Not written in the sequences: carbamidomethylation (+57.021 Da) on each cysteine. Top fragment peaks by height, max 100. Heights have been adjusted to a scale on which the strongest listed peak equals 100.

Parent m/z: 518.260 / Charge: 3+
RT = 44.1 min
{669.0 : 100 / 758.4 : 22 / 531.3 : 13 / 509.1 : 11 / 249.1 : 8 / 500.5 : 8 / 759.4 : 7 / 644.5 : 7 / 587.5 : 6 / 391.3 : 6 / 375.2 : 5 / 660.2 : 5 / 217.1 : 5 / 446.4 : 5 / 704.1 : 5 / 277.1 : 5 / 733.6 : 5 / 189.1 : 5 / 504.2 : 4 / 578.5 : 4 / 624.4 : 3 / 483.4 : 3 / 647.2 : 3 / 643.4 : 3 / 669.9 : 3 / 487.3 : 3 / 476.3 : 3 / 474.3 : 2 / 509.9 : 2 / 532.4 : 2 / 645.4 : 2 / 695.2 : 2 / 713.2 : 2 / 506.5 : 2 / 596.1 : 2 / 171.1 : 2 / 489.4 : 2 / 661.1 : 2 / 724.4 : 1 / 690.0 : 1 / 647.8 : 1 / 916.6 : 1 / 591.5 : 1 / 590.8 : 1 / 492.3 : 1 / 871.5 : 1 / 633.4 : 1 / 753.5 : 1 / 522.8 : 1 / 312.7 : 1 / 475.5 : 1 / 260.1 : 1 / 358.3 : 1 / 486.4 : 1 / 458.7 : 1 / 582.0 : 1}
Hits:
1) SEYEKYEHNILK (confidence 99%)
Mods: none
Theoretical neutral mass: 1551.7569 Da
Protein's organism: Staphylococcus aureus
Measured neutral mass: 1551.758 Da
Labelled peaks:
a2: 189.1
b2: 217.1
y4: 487.3
b4: 509.1
b4 iso1: 509.9
y9++: 587.5
y5: 624.4
b10++: 647.2
y10++: 669.0
b11++: 704.1
y11++: 733.6

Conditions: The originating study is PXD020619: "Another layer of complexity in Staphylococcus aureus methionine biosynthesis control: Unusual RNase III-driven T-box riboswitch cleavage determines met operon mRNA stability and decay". The sample under study is from Staphylococcus aureus subsp. aureus str. Newman. Conditions of this sample: strain: Newman; material: cells; medium: chemically defined medium without methionine; treatment: methionine addition after methionine deprivation; dose: 10 mM methionine; time: 240 min after methionine addition; method: Orbitrap Elite, label-free. Digestion enzyme: trypsin. Fragmentation used: CID. Low-resolution MS/MS; allow 0.5 m/z on fragment masses.